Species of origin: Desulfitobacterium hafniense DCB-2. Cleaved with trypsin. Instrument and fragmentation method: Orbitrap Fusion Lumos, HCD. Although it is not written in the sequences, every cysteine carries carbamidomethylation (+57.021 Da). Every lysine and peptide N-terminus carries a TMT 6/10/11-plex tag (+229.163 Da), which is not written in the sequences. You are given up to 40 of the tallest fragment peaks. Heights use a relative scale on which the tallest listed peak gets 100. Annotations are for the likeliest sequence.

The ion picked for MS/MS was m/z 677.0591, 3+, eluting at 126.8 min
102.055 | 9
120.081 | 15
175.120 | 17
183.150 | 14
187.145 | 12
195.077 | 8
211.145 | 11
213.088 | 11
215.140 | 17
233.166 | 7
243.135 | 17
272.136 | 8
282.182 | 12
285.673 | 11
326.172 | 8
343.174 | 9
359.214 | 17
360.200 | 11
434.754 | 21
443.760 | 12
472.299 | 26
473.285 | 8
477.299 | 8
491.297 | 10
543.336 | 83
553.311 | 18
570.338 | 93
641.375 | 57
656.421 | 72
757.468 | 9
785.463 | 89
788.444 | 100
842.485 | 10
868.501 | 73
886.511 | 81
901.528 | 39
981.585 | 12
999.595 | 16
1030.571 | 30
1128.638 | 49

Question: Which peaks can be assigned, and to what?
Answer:
y1 +R 175.120
y3 +AN 360.200
y4 +L 473.285
y5 +P 570.338
y5(2+) 285.673
y6 +A 641.375
y7 +F 788.444
y8 +I 901.528
y9 +E 1030.571
b1 +E 359.214
b2 +I 472.299
b3 +A 543.336
b4 +L 656.421
b5 +E 785.463
b6 +T 886.511
b7 +L 999.595
b8 +E 1128.638
y2-17 272.136
y3-17 343.174
y5-17 553.311
b6-18 868.501
b7-18 981.585
a5 757.468
internal-PL-28 183.150
internal-TL-28 187.145
internal-PL 211.145
internal-TL 215.140
internal-LE 243.135
internal-APL 282.182
Imm-E 102.055
Imm-F 120.081

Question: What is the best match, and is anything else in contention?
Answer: {"EIALETLEIFAPLANR": "firm"}

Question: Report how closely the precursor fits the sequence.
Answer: From the calculated m/z, 677.0559, an error of +4.7 ppm follows.

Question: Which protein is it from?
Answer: GTP diphosphokinase (Dhaf_3609, B8FQT9), residues 155 to 170.

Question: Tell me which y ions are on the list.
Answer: y1, y3, y4, y5, y6, y7, y8 and y9.

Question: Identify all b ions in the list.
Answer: b1, b2, b3, b4, b5, b6, b7 and b8.